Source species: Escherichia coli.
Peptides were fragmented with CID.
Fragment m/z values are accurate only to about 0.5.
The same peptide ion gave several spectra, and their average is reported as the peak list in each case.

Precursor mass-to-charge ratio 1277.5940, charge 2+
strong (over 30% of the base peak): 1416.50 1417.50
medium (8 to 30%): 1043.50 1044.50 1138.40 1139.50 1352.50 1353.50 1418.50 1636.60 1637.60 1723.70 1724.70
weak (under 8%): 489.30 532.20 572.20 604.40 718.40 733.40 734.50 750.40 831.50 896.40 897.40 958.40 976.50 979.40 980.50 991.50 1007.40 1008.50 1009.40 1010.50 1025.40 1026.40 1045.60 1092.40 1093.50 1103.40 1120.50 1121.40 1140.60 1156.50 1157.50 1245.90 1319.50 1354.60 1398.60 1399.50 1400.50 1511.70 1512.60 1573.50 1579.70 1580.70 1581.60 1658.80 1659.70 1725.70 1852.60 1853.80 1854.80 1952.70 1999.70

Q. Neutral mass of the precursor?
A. 2553.173 Da, found by subtracting 1.00728 from the m/z and multiplying the difference by 2.

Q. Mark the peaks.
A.
489.30 y4
604.40 y5
733.40 y6
896.40 y7
1043.50 y8
1156.50 y9
1319.50 y10
1416.50 y11
1579.70 y12
1636.60 y13
1723.70 y14
1852.60 y15
1999.70 y16
831.50 b7
1138.40 b10
1511.70 b13
1658.80 b14
1025.40 y8-H2O
1399.50 y11-NH3
958.40 b9-NH3
1120.50 b10-H2O
897.40 y7+i
1044.50 y8+i
1139.50 b10+i
1157.50 y9+i
1400.50 y11-NH3+i
1417.50 y11+i
1512.60 b13+i
1580.70 y12+i
1637.60 y13+i
1659.70 b14+i
1724.70 y14+i

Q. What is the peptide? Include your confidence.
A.
1. LAEIQFESGYPYIM(+15.99)YEDTVNR 99%

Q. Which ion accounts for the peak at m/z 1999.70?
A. Assignment for m/z 1999.70: y16, i.e. the last 16 residues (FESGYPYIMYEDTVNR), charge 1+.

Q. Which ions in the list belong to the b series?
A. b7, b10, b13 and b14.

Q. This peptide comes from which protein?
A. Ribonucleoside-diphosphate reductase 2 subunit alpha (nrdE, P39452), residues 354 to 374.